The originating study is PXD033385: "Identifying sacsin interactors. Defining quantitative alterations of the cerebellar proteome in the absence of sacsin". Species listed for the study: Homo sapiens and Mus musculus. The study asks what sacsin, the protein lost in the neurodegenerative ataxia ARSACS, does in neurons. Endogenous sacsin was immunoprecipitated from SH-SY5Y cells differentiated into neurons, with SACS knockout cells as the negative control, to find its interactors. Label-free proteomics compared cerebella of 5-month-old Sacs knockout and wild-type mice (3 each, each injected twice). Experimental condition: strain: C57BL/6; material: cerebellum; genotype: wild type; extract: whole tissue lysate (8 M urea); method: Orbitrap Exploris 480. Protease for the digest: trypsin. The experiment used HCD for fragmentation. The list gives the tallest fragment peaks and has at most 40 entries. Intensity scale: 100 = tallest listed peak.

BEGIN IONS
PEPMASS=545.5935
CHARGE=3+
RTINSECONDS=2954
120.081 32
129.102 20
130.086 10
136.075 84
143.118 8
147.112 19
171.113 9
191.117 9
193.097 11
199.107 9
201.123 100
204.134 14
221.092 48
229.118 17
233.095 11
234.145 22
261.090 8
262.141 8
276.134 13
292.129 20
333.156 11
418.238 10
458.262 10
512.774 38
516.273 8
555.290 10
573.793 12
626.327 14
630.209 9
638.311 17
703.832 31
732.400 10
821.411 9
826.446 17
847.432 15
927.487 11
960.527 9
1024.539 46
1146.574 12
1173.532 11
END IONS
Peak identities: 147.112 y1+ +K; 234.145 y2+ +S; 732.400 y6+; 847.432 y7+ +D; 516.273 y9++ +AI; 1146.574 y10+ +D; 573.793 y10++; 638.311 y11++ +E; 703.832 y12++ +M; 229.118 b2+ +DI; 1173.532 b10+; 129.102 y1-H2O+; 130.086 y1-NH3+; 201.123 a2+
Possible sequences:
* DIMEDAIDNRLDSK (secure)
PTMs: none; Molecular formula: C66H111N19O27S; Calculated mass: 1633.7618 Da; Precursor mass error: -1.9 ppm; Share of listed intensity explained: 39%; Bonds covered: 9 of 13; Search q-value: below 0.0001; Neutral mass: 1633.759 Da; Order taken from the database: D1-I2, A6-I7, N9-R10, L11-D12
Likely co-fragmented peptide: YGAFGLPTTVAHVDGK, 3+, precursor 544.95. Ions: 204.134 y2+; 221.092 b2+; 292.129 b3+; 555.290 y5+; 626.327 y6+; 826.446 y8+; 927.487 y9+; 1024.539 y10+